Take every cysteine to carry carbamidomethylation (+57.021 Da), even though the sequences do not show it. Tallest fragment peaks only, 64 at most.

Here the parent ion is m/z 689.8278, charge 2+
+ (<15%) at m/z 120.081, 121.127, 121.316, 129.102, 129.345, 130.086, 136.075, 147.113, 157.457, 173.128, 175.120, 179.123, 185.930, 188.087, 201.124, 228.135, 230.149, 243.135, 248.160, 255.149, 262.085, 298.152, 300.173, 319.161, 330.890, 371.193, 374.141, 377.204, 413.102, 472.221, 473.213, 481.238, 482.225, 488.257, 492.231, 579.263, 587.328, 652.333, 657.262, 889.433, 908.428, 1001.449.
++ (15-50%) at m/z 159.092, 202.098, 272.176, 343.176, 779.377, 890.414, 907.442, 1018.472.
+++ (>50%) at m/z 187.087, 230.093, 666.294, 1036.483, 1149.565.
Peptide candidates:
* [Carbamyl]-WIEQLSSDETK: high, 90%
PTMs: carbamylation on the N-terminus; Chemical formula: C59H91N15O23; Monoisotopic mass: 1377.6412 Da; Explained intensity: 70%; Bond coverage: 10 of 10; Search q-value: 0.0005; Stretches of unproven order: none
Fragment ions: 147.11 [y1] | 248.16 [y2] | 377.20 [y3] | 492.23 [y4] | 579.26 [y5] | 666.29 [y6] | 779.38 [y7] | 907.44 [y8] | 1036.48 [y9] | 1149.57 [y10] | 230.09 [b1] | 343.18 [b2] | 472.22 [b3] | 129.10 [y1-H2O] | 130.09 [y1-NH3] | 230.15 [y2-H2O] | 889.43 [y8-H2O] | 890.41 [y8-NH3] | 1018.47 [y9-H2O] | 202.10 [a1] | 173.13 [internal-LS-CO] | 201.12 [internal-LS] | 243.14 [internal-IE] | 371.19 [internal-IEQ] | 159.09 [imm(W)]

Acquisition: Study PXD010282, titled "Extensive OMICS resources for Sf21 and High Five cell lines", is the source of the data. Organisms in this study: Spodoptera frugiperda and Trichoplusia ni. The sample: strain: High Five; material: cells; extract: tryptic peptides, high pH reversed-phase prefractionated; method: MaxQuant Andromeda peak list, HCD FTMS. Digestion: trypsin. The peak lists were processed by MaxQuant, which moves fragments of known charge to their 1+ m/z.